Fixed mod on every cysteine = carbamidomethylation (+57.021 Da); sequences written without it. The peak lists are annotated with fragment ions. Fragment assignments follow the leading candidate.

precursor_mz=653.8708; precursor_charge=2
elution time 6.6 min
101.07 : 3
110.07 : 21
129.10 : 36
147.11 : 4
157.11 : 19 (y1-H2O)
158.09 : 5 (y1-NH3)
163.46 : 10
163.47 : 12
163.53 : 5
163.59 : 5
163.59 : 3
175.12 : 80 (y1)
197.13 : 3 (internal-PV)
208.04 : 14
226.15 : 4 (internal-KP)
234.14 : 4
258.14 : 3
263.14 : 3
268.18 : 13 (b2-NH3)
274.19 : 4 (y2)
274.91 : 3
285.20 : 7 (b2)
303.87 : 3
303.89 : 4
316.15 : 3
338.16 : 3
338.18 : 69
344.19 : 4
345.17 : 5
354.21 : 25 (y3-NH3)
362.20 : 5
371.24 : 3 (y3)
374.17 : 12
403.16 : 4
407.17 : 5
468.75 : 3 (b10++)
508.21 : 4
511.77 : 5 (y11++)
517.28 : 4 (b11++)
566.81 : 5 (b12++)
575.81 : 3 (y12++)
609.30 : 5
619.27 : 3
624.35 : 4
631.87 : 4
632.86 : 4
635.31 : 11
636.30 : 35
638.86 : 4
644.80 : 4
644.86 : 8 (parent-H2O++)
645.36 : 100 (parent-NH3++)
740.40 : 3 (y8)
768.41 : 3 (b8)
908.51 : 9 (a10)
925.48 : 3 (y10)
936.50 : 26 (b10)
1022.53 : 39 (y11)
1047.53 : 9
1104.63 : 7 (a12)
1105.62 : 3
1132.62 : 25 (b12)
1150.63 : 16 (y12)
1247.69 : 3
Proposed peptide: RKPNAGGSPAPVR (0.99)
Monoisotopic mass: 1305.7266 Da
Mass error: +0.4 ppm
Explained intensity: 56%
Cleavages seen: 8 of 12
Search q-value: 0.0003
Organism: Homo sapiens
Residues the ladder does not order: N4-A5, G6-S8, P9-A10

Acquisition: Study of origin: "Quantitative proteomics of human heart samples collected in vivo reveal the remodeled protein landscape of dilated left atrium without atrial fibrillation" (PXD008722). The origin of the sample is Homo sapiens. Sample conditions: material: right atrium biopsy; clinical group: mitral valve regurgitation; fraction: 9. Cleavage enzyme: trypsin. Acquired on Q Exactive with HCD.